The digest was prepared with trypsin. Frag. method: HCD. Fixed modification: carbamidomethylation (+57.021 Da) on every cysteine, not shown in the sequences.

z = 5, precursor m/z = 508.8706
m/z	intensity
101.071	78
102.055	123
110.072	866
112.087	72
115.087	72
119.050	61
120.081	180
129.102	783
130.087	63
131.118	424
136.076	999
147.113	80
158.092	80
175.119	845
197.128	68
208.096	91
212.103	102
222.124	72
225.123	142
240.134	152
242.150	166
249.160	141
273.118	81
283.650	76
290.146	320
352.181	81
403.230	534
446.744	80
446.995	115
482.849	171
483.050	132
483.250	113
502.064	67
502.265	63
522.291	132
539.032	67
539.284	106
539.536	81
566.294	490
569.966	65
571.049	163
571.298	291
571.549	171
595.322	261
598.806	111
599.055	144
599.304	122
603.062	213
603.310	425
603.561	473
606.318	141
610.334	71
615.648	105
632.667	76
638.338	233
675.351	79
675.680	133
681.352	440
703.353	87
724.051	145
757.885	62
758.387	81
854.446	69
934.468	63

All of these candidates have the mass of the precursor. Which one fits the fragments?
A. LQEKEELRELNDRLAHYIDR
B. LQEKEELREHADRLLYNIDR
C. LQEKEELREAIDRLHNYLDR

Answer: A, LQEKEELRELNDRLAHYIDR. The counts of b and y ions that match are 14 for A, 10 for B and 11 for C.

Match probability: 0.99
Marked peaks:
mz,ion
175.12,y1+
290.15,y2+
403.23,y3+
566.29,y4+
283.65,y4++
703.35,y5+
352.18,y5++
522.29,y8++
757.89,y12++
595.32,y14+++
638.34,y15+++
681.35,y16+++
724.05,y17+++
242.15,b2+
158.09,y1-NH3+
273.12,y2-NH3+
225.12,b2-NH3+
101.07,immonium Q
102.06,immonium E
110.07,immonium H
112.09,immonium R-NH3
136.08,immonium Y
758.39,y12++ iso1